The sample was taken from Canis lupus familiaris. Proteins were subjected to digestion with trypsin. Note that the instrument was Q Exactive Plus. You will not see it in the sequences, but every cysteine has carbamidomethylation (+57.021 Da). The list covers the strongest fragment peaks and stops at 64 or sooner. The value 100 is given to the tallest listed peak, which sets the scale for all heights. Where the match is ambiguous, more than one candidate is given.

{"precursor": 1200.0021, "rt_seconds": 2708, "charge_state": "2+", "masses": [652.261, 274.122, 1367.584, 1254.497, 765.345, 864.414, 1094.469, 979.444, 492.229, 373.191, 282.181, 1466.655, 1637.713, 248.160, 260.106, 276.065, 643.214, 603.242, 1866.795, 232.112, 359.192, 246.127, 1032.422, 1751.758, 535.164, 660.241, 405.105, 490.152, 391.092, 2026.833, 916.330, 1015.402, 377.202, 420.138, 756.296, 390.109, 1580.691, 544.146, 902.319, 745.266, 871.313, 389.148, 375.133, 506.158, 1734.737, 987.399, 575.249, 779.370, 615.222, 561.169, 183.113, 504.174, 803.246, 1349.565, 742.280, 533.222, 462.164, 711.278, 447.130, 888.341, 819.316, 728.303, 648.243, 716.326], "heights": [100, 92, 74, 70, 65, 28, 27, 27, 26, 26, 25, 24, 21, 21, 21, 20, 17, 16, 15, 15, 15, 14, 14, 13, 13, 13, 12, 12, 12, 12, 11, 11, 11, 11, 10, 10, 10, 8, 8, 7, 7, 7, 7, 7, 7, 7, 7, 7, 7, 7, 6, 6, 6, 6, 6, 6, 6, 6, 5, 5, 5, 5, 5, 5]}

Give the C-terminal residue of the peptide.
Lysine (K).

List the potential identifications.
ICVCDNGNVLCDDVICDETK
Confidence in the match: 0.99

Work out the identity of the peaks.
- 232.112: int. CV-CO
- 246.127: a2
- 248.160: y2
- 260.106: int. CV
- 274.122: b2
- 276.065: int. CD
- 359.192: y3-H2O
- 373.191: b3
- 375.133: int. VCD
- 377.202: y3
- 389.148: int. LCD
- 390.109: int. CDN
- 391.092: int. CDD
- 405.105: int. CDE
- 420.138: int. CVC
- 447.130: int. CDNG
- 492.229: y4
- 504.174: int. LCDD
- 506.158: int. CDET
- 533.222: b4
- 535.164: int. CVCD
- 648.243: b5
- 652.261: y5
- 745.266: b6-NH3
- 765.345: y6
- 819.316: b7
- 864.414: y7
- 916.330: b8-NH3
- 979.444: y8
- 1015.402: b9-NH3
- 1032.422: b9
- 1094.469: y9
- 1254.497: y10
- 1349.565: y11-H2O
- 1367.584: y11
- 1466.655: y12
- 1580.691: y13
- 1637.713: y14
- 1734.737: y15-NH3
- 1751.758: y15
- 1866.795: y16
- 2026.833: y17

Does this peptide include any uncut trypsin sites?
None.

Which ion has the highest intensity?
m/z 652.261 is assigned as y5, that is, the last 5 residues (CDETK), charge 1+.

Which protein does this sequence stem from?
Collagen alpha-1(I) chain (COL1A1, Q9XSJ7), residues 56 to 75; it is shared, with other genes numbering 3.

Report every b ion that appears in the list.
b2, b3, b4, b5, b7 and b9.